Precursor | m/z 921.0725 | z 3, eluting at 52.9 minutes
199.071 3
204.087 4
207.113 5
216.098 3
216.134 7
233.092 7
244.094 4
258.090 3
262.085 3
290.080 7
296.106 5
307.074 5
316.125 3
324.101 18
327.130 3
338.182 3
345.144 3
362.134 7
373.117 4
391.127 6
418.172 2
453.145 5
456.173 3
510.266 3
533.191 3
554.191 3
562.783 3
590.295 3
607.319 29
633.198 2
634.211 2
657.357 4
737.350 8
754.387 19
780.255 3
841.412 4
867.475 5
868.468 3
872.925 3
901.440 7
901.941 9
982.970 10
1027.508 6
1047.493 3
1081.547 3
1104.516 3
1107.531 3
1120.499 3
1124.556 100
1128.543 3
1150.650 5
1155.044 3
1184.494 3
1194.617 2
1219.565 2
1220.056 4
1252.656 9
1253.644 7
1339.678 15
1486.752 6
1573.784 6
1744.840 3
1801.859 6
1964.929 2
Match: YC(cam)ETNEYGGNSFSKPC(cam)IFPATYR (confidence 0.99)
Molecular formula: C122H173N31O39S2; Explained intensity: 78%; Bonds covered: 18 of 22; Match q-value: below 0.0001; Neutral mass: 2760.196 Da; Order not shown by the fragments: Y1-C2, G9-N10, A20-T21, Y22-R23
Interpreted peaks: 216.098 (internal-TN), 216.134 (internal-SK), 244.094 (internal-NE), 258.090 (internal-PC(cam)), 262.085 (internal-C(cam)E-CO), 290.080 (internal-C(cam)E), 296.106 (a2), 316.125 (internal-GGNS), 324.101 (b2), 338.182 (y2), 373.117 (internal-C(cam)ET-H2O), 391.127 (internal-C(cam)ET), 453.145 (b3), 510.266 (y4), 554.191 (b4), 562.783 (y9^2), 590.295 (y5-NH3), 607.319 (y5), 754.387 (y6), 780.255 (b6-NH3), 867.475 (y7), 872.925 (y15^2), 901.440 (y16^2), 901.941 (y16^2 13C), 982.970 (y17^2), 1027.508 (y8), 1047.493 (y18^2), 1104.516 (y19^2), 1107.531 (y9-NH3), 1124.556 (y9), 1155.044 (y20^2), 1219.565 (y21^2), 1220.056 (y21^2 13C), 1252.656 (y10), 1339.678 (y11), 1486.752 (y12), 1573.784 (y13), 1744.840 (y15), 1801.859 (y16), 1964.929 (y17)

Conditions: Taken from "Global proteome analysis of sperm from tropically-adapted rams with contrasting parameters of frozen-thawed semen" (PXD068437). Derived from Ovis aries. Proteins were cut into peptides with trypsin. The instrument used was Q Exactive Plus.